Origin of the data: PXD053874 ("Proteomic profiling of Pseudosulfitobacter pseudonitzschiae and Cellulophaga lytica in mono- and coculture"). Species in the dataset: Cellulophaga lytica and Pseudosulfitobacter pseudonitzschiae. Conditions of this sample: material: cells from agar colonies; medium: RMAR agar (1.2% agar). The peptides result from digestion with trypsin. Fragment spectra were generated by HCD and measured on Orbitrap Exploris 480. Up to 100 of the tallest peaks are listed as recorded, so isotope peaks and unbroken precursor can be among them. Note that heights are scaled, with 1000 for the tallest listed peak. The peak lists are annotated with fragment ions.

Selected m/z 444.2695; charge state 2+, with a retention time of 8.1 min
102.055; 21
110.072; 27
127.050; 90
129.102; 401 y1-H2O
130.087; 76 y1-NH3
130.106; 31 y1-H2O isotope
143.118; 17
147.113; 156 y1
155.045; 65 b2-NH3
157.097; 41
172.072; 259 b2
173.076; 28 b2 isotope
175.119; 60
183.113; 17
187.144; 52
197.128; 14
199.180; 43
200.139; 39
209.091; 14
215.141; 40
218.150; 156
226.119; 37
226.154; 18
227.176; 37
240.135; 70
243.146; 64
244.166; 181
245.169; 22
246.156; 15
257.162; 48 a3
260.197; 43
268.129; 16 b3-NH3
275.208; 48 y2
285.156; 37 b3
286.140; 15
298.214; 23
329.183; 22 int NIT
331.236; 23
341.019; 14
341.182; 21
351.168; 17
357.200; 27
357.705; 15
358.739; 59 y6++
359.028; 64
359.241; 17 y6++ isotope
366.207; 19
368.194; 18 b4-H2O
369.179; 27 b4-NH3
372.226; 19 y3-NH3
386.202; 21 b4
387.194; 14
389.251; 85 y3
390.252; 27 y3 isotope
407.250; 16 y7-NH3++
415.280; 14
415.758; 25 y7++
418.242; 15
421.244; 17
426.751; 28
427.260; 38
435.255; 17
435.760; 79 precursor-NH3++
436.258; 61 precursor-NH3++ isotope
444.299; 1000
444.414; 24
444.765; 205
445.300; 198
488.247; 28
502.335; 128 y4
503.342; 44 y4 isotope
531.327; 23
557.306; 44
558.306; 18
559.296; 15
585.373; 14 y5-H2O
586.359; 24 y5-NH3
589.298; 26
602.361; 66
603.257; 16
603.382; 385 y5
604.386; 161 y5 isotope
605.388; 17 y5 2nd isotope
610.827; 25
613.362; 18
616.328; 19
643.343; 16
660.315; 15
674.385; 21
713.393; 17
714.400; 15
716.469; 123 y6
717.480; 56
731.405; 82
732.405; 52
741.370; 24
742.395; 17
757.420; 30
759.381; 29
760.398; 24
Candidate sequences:
- GNITINKK [near certain, 99%]
Modified residues: none
Formula: C38H70N12O12
Calculated monoisotopic mass: 886.5236 Da
Mass error: +0.9 ppm
Share of listed intensity explained: 41%
Backbone bonds with an ion: 7 of 7
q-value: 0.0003
From protein: Small ribosomal subunit protein uS9 (rpsI, F0RC29)
Species: Cellulophaga lytica
Measured neutral mass: 886.524 Da
Looks chimeric with: GVEAEVKR, 2+, precursor 444.25. Ions: 157.097 is b2, 175.119 is y1, 286.140 is b3, 531.327 is y4, 602.361 is y5, 731.405 is y6